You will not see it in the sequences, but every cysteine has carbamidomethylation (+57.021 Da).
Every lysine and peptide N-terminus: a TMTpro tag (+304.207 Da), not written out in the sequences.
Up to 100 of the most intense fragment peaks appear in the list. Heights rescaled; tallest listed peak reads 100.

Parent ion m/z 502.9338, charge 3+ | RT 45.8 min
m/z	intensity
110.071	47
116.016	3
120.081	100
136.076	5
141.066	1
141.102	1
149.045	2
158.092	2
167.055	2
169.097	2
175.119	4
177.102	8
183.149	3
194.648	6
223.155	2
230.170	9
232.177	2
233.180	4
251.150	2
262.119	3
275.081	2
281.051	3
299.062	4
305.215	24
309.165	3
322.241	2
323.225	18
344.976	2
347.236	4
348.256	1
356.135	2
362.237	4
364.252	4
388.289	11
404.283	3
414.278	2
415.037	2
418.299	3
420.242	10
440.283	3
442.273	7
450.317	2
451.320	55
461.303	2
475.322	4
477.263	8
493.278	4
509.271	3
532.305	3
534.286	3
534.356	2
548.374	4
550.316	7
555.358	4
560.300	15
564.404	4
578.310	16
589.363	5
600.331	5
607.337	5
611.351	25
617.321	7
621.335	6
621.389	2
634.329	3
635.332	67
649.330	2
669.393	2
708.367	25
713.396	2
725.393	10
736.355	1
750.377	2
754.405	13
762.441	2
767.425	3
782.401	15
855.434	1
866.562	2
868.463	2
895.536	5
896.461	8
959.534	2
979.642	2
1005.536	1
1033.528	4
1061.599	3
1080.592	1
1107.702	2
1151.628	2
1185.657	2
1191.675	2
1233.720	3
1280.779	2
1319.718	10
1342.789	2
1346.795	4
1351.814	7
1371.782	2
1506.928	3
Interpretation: DGTGFNCK
Probability: 0.99
Other contenders: none found
Elemental formula: C52[13C]14H105N13[15N]4O20S
Theoretical neutral mass: 1505.7794 Da
Error: +0.1 ppm
Matched intensity: 56%
Order not shown by the fragments: none
Explained peaks: imm(F) 120.08, int FN 262.12, int NC 275.08, tag ion 305.22, b1+ 420.24, y1+ 451.32, b2+ 477.26, a3+ 550.32, b3-H2O+ 560.30, b3+ 578.31, a4+ 607.34, y2+ 611.35, b4-H2O+ 617.32, b4+ 635.33, y3-NH3+ 708.37, y3+ 725.39, a5+ 754.41, b5+ 782.40, y4-NH3+ 855.43

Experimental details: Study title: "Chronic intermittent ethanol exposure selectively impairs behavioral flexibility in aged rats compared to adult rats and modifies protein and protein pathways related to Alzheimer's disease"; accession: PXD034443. Sample: Rattus norvegicus. Sample conditions: material: hippocampus; time: young adult (8 weeks old at start); tmt mix: ethanol gavage and water gavage rats; fraction: 2. Protease for the digest: trypsin. The measurements were made on Q Exactive HF.